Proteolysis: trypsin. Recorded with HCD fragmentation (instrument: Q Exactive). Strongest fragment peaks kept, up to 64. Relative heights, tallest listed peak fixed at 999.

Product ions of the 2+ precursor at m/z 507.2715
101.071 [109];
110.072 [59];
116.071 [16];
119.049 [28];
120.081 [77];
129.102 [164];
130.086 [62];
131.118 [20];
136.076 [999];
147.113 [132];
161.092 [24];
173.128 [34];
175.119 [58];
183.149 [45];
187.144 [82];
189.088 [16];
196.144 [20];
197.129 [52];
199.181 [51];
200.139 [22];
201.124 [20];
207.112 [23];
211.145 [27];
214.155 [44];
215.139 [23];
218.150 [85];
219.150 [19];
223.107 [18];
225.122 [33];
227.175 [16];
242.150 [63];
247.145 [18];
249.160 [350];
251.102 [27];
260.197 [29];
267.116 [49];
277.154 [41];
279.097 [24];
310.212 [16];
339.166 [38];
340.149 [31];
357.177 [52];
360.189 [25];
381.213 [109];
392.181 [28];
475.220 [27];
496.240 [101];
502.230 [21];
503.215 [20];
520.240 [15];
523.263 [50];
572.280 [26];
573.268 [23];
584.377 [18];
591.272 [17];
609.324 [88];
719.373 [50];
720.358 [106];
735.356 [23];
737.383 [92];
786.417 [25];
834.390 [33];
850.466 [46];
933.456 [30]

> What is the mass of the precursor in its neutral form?
The value is 1012.528 Da, the product of (m/z − 1.00728) and 2.

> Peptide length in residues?
8 residues long.

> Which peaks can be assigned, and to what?
y1 147.113, y2 218.150, y3 381.213, y4 496.240, y5 609.324, y6 737.383, y7 850.466, b2 277.154, y1-H2O 129.102, y1-NH3 130.086, y2-H2O 200.139, y2-NH3 201.124, y6-H2O 719.373, y6-NH3 720.358, y6-H2O++ 360.189, a2 249.160, int(LQ-CO) 214.155, int(LQ) 242.150, int(DY-CO) 251.102, int(DY) 279.097, int(QID) 357.177, int(IDY) 392.181, int(QIDY) 520.240, Q immonium 101.071, Y immonium 136.076

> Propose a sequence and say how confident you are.
YLQIDYAK
Match confidence: 0.90